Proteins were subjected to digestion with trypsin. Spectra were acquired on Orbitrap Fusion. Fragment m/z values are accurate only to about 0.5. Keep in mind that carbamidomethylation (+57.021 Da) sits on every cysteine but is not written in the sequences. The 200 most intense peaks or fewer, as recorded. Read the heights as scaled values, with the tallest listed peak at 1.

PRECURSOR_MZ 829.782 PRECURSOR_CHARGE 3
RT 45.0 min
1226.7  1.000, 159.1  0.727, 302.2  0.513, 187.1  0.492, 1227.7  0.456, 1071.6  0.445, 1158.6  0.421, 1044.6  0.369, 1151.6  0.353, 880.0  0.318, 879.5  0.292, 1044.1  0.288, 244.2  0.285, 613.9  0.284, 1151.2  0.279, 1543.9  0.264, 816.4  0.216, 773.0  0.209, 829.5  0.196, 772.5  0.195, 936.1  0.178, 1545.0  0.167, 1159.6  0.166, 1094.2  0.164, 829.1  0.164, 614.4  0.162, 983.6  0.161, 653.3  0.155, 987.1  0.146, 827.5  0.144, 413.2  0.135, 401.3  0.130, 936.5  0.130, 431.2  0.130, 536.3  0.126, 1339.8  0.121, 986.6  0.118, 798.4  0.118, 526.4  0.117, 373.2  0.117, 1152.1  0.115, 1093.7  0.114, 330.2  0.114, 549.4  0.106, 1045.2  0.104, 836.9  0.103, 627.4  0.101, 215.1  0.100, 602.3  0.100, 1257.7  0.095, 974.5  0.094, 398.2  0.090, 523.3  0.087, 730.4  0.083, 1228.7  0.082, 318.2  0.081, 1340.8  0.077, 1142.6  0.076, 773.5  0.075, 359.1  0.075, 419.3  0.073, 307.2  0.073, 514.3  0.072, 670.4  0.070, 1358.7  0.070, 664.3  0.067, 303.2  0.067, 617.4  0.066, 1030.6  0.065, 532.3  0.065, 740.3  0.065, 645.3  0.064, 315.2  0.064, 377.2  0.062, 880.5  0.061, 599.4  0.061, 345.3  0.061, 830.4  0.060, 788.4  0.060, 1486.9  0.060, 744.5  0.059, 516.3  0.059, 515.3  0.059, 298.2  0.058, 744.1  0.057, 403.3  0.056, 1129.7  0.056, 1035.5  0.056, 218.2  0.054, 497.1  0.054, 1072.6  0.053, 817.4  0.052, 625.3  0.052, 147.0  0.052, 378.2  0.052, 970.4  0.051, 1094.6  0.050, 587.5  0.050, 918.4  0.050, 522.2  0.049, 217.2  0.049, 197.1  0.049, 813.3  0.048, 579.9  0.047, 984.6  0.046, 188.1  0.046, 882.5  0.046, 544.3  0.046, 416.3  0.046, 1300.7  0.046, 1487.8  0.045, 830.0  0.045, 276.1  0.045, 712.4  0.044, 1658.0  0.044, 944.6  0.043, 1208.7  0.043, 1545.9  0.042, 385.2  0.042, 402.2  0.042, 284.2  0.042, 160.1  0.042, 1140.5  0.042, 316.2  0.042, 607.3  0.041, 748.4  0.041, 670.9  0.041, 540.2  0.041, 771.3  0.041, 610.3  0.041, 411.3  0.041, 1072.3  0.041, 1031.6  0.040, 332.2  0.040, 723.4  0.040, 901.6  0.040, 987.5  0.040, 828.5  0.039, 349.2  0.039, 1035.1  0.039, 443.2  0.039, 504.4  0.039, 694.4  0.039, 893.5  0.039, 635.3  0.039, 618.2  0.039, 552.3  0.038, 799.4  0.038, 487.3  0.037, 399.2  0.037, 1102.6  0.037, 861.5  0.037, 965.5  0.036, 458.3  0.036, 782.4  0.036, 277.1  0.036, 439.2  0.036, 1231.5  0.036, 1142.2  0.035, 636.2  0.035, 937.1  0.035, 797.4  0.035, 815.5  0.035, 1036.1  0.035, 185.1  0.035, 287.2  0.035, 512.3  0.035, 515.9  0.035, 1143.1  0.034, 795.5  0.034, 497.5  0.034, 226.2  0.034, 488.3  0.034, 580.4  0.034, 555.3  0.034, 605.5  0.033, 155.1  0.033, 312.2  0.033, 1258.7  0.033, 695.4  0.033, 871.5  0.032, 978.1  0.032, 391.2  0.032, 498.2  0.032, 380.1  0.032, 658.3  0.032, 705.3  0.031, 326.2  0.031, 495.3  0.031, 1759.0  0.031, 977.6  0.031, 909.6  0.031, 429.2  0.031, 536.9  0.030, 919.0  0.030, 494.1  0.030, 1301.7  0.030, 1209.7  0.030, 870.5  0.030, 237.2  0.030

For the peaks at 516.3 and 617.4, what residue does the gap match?
The distance between the peaks is 101.1, which fits the residue mass of threonine (T), 101.0.

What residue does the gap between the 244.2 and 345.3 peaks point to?
Between the peaks lies a gap of 101.1, matching threonine (T), for which the residue mass is 101.0.

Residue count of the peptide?
It has 23 residues.

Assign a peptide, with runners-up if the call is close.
{"SVDVDTLTIGFIPVEKADELTPK": "high"}

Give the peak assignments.
244.2  y2+
345.3  y3+
458.3  y4+
587.5  y5+
901.6  y8+
1030.6  y9+
1129.7  y10+
1226.7  y11+
613.9  y11++
1339.8  y12+
1486.9  y13+
1543.9  y14+
772.5  y14++
879.5  y16++
936.1  y17++
986.6  y18++
1044.1  y19++
1093.7  y20++
1151.6  y21++
187.1  b2+
302.2  b3+
401.3  b4+
516.3  b5+
617.4  b6+
730.4  b7+
944.6  b9+
1358.7  b13+
1071.6  b20++
284.2  b3-H2O+
712.4  b7-H2O+
983.6  b10-H2O+
159.1  a2+
373.2  a4+
402.2  b4+ isotope
984.6  b10-H2O+ isotope
1031.6  y9+ isotope
1227.7  y11+ isotope
1487.8  y13+ isotope
1545.0  y14+ isotope

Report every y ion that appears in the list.
y2, y3, y4, y5, y8, y9, y10, y11, y12, y13, y14, y16, y17, y18, y19, y20 and y21.

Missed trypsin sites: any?
The chain stayed uncut after K16, which makes 1.